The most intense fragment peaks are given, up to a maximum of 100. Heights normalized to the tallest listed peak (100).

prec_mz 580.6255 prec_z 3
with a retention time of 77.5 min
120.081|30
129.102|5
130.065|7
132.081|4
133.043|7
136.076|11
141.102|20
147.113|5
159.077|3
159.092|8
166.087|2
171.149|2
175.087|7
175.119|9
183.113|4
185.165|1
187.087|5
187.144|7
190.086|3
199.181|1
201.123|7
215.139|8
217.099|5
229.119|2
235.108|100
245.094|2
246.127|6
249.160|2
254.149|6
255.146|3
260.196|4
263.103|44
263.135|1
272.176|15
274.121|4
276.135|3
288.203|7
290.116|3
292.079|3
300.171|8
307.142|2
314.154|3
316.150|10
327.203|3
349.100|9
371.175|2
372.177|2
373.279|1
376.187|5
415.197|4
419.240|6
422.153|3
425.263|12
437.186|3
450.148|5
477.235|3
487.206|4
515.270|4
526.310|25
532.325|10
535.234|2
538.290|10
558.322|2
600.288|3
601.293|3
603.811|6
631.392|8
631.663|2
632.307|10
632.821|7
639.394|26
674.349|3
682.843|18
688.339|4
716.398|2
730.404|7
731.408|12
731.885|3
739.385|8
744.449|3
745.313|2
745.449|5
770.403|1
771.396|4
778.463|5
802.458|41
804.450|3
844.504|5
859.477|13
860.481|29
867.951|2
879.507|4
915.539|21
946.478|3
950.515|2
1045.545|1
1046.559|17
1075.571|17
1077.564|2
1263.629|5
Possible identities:
1. DFLTGMC(cam)LYLTHLR (0.99)
Modifications: carbamidomethylation on C7; Precursor error: +0.7 ppm; Explained intensity: 57%; Bonds covered: 12 of 13; Order not fixed by the main ion series: D1-F2
Ion assignments: 120.08 [immonium F], 133.04 [immonium C(cam)], 136.08 [immonium Y], 159.08 [internal TG], 175.12 [y1], 187.14 [internal LT-CO], 215.14 [internal LT], 235.11 [a2], 245.09 [b2-H2O], 246.13 [internal C(cam)L-CO], 255.15 [y4-NH3²⁺], 263.10 [b2], 274.12 [internal C(cam)L], 288.20 [y2], 290.12 [internal TGM], 292.08 [internal MC(cam)], 349.10 [internal GMC(cam)], 376.19 [b3], 425.26 [y3], 437.19 [internal C(cam)LY], 450.15 [internal TGMC(cam)], 477.24 [b4], 526.31 [y4], 538.29 [y8²⁺], 603.81 [y9²⁺], 639.39 [y5], 682.84 [y11²⁺], 739.39 [y12²⁺], 802.46 [y6], 915.54 [y7], 1075.57 [y8], 1263.63 [y10]
Likely interfering peptide: IWDLEELLK, charge 2, m/z 579.82; its peaks: 147.11 [y1], 260.20 [y2], 300.17 [b2], 373.28 [y3], 415.20 [b3], 744.45 [y6], 859.48 [y7]

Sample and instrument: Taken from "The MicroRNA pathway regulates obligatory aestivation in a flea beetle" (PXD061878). The sample was obtained from Psylliodes chrysocephalus. Experimental condition: material: whole body, adult females (pool of 4). Digestion enzyme: trypsin. MS instrument: Q Exactive | fragmentation: HCD.